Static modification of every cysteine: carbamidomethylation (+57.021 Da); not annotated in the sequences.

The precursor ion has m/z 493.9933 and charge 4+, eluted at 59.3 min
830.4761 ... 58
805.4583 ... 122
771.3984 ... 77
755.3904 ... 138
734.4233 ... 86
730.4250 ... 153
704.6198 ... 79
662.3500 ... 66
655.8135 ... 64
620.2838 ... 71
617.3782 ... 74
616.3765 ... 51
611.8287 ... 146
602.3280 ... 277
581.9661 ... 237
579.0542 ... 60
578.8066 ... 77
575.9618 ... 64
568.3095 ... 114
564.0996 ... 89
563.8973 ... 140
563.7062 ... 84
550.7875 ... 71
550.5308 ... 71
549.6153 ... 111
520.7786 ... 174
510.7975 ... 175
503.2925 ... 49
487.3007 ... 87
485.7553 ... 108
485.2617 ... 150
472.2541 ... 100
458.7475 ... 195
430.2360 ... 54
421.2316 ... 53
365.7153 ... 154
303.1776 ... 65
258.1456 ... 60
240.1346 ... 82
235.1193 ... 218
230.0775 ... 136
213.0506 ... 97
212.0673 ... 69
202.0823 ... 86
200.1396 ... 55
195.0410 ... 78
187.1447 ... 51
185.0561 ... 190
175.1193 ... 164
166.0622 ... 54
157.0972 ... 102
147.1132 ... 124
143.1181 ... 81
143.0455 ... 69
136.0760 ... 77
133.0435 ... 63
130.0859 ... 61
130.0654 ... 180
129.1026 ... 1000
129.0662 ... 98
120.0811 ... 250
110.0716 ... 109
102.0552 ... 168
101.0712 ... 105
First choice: DNPHWTSDSKALQAFQK
Estimated probability: 0.99
Theoretical neutral mass: 1971.9439 Da | Stretches of unproven order: D1-N2, S9-K10, L12-Q16
Peak labels:
mz,ion
101.0712,imm Q
110.0716,imm H
120.0811,imm F
129.1026,y1-H2O+
130.0859,y1-NH3+
147.1132,y1+
202.0823,a2+
212.0673,b2-H2O+
213.0506,b2-NH3+
230.0775,b2+
258.1456,y2-NH3+
510.7975,y9++
549.6153,y14+++
568.3095,y10++
581.9661,y15+++
611.8287,y11++
662.3500,y12++
734.4233,y6+
755.3904,y13++
805.4583,y7+

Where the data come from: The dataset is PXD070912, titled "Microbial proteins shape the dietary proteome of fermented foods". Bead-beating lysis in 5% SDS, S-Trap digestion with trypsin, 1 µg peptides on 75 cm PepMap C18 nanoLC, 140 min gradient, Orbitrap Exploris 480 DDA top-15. Recorded for this sample: material: tempeh; extract: SDS lysate, S-Trap tryptic peptides. Peptides were generated by digestion with trypsin. Mass spectrometer: Orbitrap Exploris 480. Fragmentation method: HCD.